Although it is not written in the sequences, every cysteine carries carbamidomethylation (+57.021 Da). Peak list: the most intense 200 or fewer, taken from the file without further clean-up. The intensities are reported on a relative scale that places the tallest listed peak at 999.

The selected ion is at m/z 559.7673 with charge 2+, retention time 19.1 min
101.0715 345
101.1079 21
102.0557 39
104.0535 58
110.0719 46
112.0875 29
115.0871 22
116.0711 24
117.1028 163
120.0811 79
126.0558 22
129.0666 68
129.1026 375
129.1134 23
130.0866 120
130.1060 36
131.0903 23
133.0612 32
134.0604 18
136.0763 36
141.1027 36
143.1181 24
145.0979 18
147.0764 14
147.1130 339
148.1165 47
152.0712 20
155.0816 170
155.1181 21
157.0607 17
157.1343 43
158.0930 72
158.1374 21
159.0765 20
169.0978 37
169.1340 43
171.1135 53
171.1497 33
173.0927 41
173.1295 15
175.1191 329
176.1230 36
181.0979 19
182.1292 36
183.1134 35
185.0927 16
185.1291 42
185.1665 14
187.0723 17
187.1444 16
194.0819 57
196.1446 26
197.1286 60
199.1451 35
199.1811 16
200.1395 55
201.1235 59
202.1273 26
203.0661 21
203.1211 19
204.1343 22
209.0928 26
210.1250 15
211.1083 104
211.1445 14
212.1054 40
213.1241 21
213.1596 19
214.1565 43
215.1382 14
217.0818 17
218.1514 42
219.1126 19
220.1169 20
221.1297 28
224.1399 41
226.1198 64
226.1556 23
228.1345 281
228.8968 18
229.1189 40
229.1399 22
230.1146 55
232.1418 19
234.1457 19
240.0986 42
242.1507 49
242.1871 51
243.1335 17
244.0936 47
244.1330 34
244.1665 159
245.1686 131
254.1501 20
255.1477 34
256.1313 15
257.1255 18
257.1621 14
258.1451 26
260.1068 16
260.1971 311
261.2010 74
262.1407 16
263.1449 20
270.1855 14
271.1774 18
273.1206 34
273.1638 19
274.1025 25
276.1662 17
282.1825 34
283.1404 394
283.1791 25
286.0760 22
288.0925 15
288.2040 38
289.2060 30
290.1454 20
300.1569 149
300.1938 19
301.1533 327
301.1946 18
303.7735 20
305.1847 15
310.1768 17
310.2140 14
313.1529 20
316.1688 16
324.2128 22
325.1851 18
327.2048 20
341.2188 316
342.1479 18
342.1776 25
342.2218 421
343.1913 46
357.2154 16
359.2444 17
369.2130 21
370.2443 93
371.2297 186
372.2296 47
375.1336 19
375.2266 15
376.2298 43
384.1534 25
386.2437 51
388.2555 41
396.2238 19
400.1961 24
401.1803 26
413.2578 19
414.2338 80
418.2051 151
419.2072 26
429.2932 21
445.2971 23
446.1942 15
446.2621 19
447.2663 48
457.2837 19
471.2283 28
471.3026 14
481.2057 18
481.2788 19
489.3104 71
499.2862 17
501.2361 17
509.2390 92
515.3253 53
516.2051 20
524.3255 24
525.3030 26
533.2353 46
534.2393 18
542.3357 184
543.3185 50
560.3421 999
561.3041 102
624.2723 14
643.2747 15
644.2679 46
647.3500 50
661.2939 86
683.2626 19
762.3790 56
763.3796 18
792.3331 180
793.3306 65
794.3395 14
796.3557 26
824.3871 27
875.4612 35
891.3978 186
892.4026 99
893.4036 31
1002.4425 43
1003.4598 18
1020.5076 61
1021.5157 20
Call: VQVMQDQDR 99%
PTMs: none
Theoretical neutral mass: 1117.5186 Da
Cleavages seen: 7 of 8
Protein's organism: Drosophila melanogaster
Measured neutral mass: 1117.520 Da
Order not fixed by the main ion series: V1-Q2
Fragment assignments: Q immonium = 101.0715; M immonium = 104.0535; R-NH3 immonium = 112.0875; R immonium = 129.1134; y1-NH3 = 158.0930; y1 = 175.1191; y1 13C = 176.1230; a2 = 200.1395; b2-H2O = 210.1250; b2-NH3 = 211.1083; b2 = 228.1345; b2 13C = 229.1399; y2-NH3 = 273.1206; y2 = 290.1454; b3-NH3 = 310.1768; b3 = 327.2048; int(MQD) = 375.1336; y3-H2O = 400.1961; y3-NH3 = 401.1803; y3 = 418.2051; y3 13C = 419.2072; y4-NH3 = 516.2051; y4 = 533.2353; y4 13C = 534.2393; y5-H2O = 643.2747; y5-NH3 = 644.2679; y5 = 661.2939; y6 = 792.3331; y6 13C = 793.3306; y6 13C2 = 794.3395; y7 = 891.3978; y7 13C = 892.4026; y7 13C2 = 893.4036; y8-NH3 = 1002.4425

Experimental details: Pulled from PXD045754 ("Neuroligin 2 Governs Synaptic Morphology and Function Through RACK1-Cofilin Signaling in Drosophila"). Sample from Drosophila melanogaster. Enzyme used for proteolysis: trypsin. Recorded with HCD fragmentation (instrument: Q Exactive).